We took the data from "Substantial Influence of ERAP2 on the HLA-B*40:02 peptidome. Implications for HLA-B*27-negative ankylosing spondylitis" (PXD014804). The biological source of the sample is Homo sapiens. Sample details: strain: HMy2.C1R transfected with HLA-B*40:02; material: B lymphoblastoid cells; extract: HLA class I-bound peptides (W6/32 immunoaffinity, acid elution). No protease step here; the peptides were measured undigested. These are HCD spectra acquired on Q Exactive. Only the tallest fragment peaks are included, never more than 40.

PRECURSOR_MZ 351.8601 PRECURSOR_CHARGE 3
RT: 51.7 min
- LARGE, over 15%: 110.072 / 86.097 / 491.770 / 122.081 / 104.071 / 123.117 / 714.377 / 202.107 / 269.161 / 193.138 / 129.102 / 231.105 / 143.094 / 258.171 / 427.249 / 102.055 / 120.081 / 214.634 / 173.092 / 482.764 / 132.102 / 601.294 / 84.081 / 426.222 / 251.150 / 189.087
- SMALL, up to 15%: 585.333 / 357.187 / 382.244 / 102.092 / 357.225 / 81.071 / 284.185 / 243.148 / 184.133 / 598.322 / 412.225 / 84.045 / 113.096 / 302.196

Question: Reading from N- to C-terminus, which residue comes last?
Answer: Leucine or isoleucine, L/I.

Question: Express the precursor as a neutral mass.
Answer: 1052.558 Da = 3 × (m/z − 1.00728).

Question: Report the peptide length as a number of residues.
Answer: Its length is 9 residues.

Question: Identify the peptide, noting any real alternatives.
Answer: AERVSELHL 0.99

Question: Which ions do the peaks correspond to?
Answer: immonium E-H2O at 84.045, immonium L/I at 86.097, immonium E at 102.055, immonium H at 110.072, y(1)+ at 132.102, a(2)+ at 173.092, y(2)-H2O+ at 251.150, y(2)+ at 269.161, b(3)+ at 357.187, y(3)+ at 382.244, y(7)++ at 427.249, y(8)-H2O++ at 482.764, y(8)++ at 491.770, y(5)+ at 598.322

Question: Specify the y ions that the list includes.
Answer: y1, y2, y3, y5, y7 and y8.